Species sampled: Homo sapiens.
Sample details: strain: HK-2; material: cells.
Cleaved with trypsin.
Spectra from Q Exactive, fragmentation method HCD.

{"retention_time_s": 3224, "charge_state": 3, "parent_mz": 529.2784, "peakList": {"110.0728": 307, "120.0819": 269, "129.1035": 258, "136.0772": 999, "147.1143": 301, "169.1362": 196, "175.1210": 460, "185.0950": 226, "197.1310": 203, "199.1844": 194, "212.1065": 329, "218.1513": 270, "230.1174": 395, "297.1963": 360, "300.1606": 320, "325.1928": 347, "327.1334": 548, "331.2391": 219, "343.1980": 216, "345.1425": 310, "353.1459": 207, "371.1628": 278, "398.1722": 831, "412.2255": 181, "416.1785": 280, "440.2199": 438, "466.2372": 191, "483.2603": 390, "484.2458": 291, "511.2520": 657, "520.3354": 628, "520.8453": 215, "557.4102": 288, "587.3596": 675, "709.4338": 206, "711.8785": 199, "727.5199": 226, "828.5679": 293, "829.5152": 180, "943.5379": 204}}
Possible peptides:
- YDLNHNEIGELIR (0.45)
Precursor neutral mass: 1584.813 Da
What each peak is: 110.0728 imm. H; 136.0772 imm. Y; 175.1210 y1; 587.3596 y5; 711.8785 y12++; 943.5379 y8